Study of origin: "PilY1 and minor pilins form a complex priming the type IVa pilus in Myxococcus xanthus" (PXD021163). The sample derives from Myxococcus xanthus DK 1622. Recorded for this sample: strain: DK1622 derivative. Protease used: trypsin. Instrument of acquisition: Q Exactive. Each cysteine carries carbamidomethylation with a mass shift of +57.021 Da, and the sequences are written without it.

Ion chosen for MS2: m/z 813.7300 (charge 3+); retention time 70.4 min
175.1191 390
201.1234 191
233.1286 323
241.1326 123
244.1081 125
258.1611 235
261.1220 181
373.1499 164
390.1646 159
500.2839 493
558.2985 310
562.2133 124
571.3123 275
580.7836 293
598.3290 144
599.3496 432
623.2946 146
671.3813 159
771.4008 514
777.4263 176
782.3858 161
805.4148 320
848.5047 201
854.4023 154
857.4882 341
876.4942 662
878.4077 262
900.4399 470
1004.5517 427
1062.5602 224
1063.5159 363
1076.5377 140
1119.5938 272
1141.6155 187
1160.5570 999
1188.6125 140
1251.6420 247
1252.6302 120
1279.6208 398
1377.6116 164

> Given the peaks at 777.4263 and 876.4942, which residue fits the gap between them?
Gap 99.0679: valine (V), residue mass 99.0684.

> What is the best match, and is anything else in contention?
VRGYLSTVWGCPYEGDVPVER [almost certain]

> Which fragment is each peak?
[(175.1191, "y1"), (201.1234, "internal LS"), (233.1286, "internal PY-CO"), (244.1081, "internal WG"), (261.1220, "internal PY"), (390.1646, "internal PYE"), (500.2839, "y4"), (562.2133, "internal PYEGD"), (580.7836, "y10++"), (599.3496, "y5"), (771.4008, "y7"), (777.4263, "b7"), (848.5047, "a8"), (854.4023, "b15-H2O++"), (876.4942, "b8"), (900.4399, "y8"), (1063.5159, "y9"), (1119.5938, "b10"), (1160.5570, "y10"), (1279.6208, "b11"), (1377.6116, "y12")]

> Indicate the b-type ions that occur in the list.
b7, b8, b10 and b11.

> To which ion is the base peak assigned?
The peak at m/z 1160.5570 is y10: the last 10 residues (PYEGDVPVER), charge 1+.